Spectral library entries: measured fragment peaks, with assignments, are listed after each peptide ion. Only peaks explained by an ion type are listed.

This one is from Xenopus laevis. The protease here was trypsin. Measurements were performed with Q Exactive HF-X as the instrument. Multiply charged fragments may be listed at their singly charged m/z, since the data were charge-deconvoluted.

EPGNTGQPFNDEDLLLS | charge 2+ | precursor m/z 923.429
120.0809	8	Imm-F
201.1229	12	y2-H2O
219.1336	8	y2
227.1030	6	b2
474.1466	19	internal-NDED
474.1964	15	internal-PFND
481.2047	45	b5-H2O
499.2157	17	b5
666.2862	19	b7-H2O
667.2737	10	b7-NH3
684.2925	74	b7
718.2667	100	internal-PFNDED
928.4048	13	b9
1042.4568	11	b10
1157.4886	8	b11
1401.5557	79	b13
Confidence: confident

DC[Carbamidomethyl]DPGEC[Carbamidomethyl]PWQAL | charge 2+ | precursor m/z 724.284
101.0712	35	Imm-Q
102.0551	10	Imm-E
132.1017	57	y1
133.0429	22	Imm-C(cam)
159.0914	33	Imm-W
203.1389	46	y2
248.0698	10	a2
276.0647	42	b2
284.1235	42	internal-PGE
313.1862	22	y3-H2O
331.1961	10	y3
391.0909	47	b3
399.1493	21	internal-DPGE
412.1972	55	internal-PWQ
444.1569	72	internal-PGEC[Carbamidomethyl]
483.2329	16	internal-PWQA
541.2092	6	internal-PGEC[Carbamidomethyl]P
545.1638	7	b5
572.2269	23	internal-C[Carbamidomethyl]PWQ
597.3033	6	y5-NH3
614.3295	15	y5
656.1970	6	b6-H2O
674.2087	47	b6
727.2869	9	internal-PGEC[Carbamidomethyl]PW
774.3562	11	y6
816.2314	6	b7-H2O
834.2382	100	b7
931.2898	5	b8
1057.4753	18	y9
1117.3632	9	b9
Confidence: confident

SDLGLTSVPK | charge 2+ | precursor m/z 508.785
129.1022	73	y1-H2O
130.0864	12	y1-NH3
147.1127	36	y1
175.0712	24	a2
203.0661	34	b2
226.1550	14	y2-H2O
244.1654	100	y2
286.1395	6	internal-DLG
316.1494	4	b3
343.2330	4	y3
355.1600	4	b4-H2O
359.1919	3	internal-GLTS
373.1702	9	b4
412.2549	4	y4-H2O
430.2662	10	y4
458.2601	7	a5
486.2531	2	b5
531.3130	25	y5
644.3984	15	y6
683.4098	2	y7-H2O
701.4184	61	y7
814.5027	19	y8
Confidence: confident